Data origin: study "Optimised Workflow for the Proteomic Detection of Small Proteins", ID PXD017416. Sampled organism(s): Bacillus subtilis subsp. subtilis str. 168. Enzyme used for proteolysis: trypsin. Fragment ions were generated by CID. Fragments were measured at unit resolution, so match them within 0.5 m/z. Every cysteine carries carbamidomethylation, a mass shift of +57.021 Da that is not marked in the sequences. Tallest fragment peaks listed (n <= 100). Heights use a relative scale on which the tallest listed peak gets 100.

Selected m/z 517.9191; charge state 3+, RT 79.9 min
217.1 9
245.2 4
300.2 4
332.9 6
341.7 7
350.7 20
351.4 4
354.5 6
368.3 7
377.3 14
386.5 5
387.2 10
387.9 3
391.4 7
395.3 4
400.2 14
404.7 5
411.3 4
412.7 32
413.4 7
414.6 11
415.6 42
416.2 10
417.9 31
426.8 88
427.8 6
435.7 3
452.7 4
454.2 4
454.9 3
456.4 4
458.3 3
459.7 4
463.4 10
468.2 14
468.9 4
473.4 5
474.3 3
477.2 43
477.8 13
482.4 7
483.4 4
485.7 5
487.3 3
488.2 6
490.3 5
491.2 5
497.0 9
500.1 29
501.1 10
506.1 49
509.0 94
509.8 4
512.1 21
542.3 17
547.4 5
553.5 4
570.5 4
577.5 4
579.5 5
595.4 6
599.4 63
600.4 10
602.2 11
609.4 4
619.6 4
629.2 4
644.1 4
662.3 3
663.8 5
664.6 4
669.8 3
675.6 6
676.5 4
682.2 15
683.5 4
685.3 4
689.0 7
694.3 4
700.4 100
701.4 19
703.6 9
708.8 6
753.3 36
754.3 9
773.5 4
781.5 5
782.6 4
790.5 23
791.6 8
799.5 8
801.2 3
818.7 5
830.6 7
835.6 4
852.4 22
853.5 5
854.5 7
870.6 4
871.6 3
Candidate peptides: {"GTDHAAEAVTGFFTK": 0.99}
Modifications: none | Molecular formula: C69H102N18O23 | Precursor mass error: -0.7 ppm | Intensity explained: 48% | Bonds covered: 7 of 14 | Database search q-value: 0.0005 | Observed mass: 1550.735 Da | Termini: one end was not made by the enzyme
Peak labels: 395.3 -> y3, 542.3 -> y4, 599.4 -> y5, 700.4 -> y6, 799.5 -> y7, 400.2 -> y7^2, 682.2 -> b7, 753.3 -> b8, 377.3 -> b8^2, 852.4 -> b9, 426.8 -> b9^2, 477.2 -> b10^2, 506.1 -> b11^2, 703.6 -> b14^2, 417.9 -> b9-H2O^2, 468.2 -> b10-H2O^2, 497.0 -> b11-H2O^2, 512.1 -> parent-H2O^3, 600.4 -> y5+i, 701.4 -> y6+i, 754.3 -> b8+i